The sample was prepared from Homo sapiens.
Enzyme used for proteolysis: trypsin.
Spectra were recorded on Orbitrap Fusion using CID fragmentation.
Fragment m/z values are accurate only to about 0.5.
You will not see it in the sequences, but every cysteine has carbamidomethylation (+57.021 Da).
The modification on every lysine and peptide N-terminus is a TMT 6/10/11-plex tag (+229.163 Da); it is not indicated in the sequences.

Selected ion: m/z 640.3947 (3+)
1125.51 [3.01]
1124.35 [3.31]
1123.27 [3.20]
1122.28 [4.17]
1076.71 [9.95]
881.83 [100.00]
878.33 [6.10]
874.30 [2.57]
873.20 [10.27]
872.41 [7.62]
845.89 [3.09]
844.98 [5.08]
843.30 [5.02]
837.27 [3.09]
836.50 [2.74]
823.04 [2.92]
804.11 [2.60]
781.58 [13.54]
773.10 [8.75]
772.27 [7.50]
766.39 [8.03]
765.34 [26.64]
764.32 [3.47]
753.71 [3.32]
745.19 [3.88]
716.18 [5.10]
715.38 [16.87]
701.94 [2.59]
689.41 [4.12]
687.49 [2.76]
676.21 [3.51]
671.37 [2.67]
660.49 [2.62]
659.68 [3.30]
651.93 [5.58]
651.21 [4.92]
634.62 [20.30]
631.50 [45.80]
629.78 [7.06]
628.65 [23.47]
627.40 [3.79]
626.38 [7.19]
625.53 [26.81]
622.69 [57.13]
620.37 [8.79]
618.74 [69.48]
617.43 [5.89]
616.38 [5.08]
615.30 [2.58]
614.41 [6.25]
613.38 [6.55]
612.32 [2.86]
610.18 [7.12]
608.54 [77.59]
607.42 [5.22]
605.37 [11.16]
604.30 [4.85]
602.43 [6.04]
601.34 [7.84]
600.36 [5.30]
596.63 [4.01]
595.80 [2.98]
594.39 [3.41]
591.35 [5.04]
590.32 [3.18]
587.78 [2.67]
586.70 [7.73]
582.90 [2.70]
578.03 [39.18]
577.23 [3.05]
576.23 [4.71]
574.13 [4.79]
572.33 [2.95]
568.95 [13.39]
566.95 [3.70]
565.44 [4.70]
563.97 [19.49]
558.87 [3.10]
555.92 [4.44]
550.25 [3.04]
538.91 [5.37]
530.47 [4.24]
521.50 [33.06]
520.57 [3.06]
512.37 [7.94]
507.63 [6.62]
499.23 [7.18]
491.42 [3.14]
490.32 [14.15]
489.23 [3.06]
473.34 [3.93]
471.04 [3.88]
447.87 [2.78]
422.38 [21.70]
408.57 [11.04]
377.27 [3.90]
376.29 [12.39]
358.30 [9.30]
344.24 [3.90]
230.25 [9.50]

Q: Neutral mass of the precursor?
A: Evaluating 3 × (m/z − 1.00728) gives 1918.162 Da.

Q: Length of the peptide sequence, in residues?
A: Residues: 10.

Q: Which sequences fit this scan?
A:
1) QKQPTIFQNK, 99%

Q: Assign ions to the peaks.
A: b6^2 at 578.03; b5^2 or y9^3 at 521.50; y4 at 765.34; b3^2 at 422.38; p-H2O^3 at 634.62; b2 or b8^2 at 715.38; y2 or y6^2 at 490.32; y9^2 at 781.58; b6-H2O^2 at 568.95; y1 at 376.29; y7 at 1076.71; y4 isotope at 766.39; y1 isotope at 377.27; a2 at 687.49

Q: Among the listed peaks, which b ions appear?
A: b3 and b6.

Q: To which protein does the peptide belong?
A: Small ribosomal subunit protein uS17 (RPS11, P62280), residues 11 to 20.